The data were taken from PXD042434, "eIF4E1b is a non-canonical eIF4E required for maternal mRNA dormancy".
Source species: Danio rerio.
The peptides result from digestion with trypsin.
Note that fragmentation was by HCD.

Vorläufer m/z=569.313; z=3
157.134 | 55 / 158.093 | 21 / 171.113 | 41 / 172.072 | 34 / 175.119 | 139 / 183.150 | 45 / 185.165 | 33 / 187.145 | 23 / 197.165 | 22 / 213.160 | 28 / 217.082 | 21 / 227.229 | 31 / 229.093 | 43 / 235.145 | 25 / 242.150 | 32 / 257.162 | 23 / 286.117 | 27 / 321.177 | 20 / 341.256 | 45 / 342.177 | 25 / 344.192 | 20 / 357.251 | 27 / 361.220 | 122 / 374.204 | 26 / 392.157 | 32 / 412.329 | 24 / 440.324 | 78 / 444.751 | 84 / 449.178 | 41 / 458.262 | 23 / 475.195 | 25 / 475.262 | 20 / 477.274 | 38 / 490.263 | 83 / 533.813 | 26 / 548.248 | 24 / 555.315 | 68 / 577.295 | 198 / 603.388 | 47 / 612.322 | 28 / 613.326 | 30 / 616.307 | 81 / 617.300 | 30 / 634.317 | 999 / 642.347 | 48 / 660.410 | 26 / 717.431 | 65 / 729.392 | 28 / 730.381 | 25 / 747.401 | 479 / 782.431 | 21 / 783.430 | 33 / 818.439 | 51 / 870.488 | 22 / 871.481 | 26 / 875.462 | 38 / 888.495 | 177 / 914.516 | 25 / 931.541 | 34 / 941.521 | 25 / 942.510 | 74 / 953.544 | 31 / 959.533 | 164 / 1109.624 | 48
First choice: KVIVYGGNGALGSESVR, secure
PTMs: none
Monoisotopic mass: 1704.9159 Da
Share of listed intensity explained: 80%
Backbone bonds with an ion: 13 of 16
Organism: Danio rerio
Residues the ladder does not order: K1-I3, S15-V16
Marked peaks: 175.119 [y1], 361.220 [y3], 490.263 [y4], 577.295 [y5], 634.317 [y6], 747.401 [y7], 374.204 [y7^2], 818.439 [y8], 875.462 [y9], 341.256 [b3], 440.324 [b4], 603.388 [b5], 660.410 [b6], 717.431 [b7], 888.495 [b9], 444.751 [b9^2], 959.533 [b10], 158.093 [y1-NH3], 257.162 [y2-NH3], 344.192 [y3-NH3], 616.307 [y6-H2O], 729.392 [y7-H2O], 730.381 [y7-NH3], 870.488 [b9-H2O], 941.521 [b10-H2O], 942.510 [b10-NH3], 412.329 [a4], 931.541 [a10], 171.113 [internal-LG], 172.072 [internal-GN], 185.165 [internal-VI-CO], 213.160 [internal-VI], 217.082 [internal-SE], 229.093 [internal-GGN], 242.150 [internal-GAL], 286.117 [internal-GGNG], 392.157 [internal-YGGN]